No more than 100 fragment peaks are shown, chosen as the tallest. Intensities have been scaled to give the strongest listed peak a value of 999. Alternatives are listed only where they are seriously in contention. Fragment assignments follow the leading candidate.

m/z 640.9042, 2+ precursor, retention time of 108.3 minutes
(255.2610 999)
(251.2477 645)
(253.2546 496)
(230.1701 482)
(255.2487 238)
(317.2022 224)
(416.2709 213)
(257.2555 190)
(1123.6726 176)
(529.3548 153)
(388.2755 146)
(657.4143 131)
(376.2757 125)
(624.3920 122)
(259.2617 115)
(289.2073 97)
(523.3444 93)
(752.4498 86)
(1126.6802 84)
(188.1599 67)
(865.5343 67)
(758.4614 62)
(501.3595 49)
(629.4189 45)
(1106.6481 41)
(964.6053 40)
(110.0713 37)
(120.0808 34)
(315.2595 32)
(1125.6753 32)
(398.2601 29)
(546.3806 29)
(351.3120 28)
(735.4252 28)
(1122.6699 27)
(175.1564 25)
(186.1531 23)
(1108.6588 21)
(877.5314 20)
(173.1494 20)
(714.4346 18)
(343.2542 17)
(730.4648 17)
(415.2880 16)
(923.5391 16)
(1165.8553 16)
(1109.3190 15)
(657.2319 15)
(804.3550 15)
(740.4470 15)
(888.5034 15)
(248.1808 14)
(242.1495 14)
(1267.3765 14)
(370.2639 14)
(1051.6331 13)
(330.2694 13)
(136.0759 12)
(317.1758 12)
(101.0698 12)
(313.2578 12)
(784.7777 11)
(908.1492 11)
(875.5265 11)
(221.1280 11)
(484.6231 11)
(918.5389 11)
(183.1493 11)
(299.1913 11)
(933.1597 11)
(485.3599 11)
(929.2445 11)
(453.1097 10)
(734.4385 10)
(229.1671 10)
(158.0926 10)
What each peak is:
  376.2757 y1 +K[+229.1629]
  523.3444 y2 +F
  624.3920 y3 +T
  752.4498 y4 +Q
  865.5343 y5 +L
  964.6053 y6 +V
  317.2022 b1 +[+229.1629]-S
  416.2709 b2 +V
  529.3548 b3 +L
  657.4143 b4 +Q
  758.4614 b5 +T
  734.4385 y4-H2O
  735.4252 y4-NH3
  398.2601 b2-H2O
  740.4470 b5-H2O
  888.5034 b6-NH3
  289.2073 a1
  388.2755 a2
  501.3595 a3
  629.4189 a4
  730.4648 a5
  101.0698 imm(Q)
  120.0808 imm(F)
  230.1701 cleaved tag
Call: [+229.1629]-SVLQTFK[+229.1629] (prob. 0.99)
PTMs: a TMT 6/10/11-plex tag on the N-terminus and a TMT 6/10/11-plex tag on K7
Elemental formula: C54[13C]8H103N11[15N]2O15
Mass error: +2.6 ppm
Share of listed intensity explained: 38%
Bonds covered: 6 of 6
Source protein: alanine transaminase (MGAL_10B047857, A0A8B6EIW3)
Protein positions: 476-482
Observed mass: 1279.794 Da
Order not fixed by the main ion series: none

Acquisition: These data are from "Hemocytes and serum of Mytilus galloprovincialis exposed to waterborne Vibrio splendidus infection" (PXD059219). Sample origin: Mytilus galloprovincialis. Experimental condition: run type: fraction series; material: hemocytes; tmt mix: 5 control and 5 Vibrio splendidus infected pools; fraction: high pH fraction 8. Cleavage enzyme: trypsin. Instrument of acquisition: LTQ Orbitrap Elite.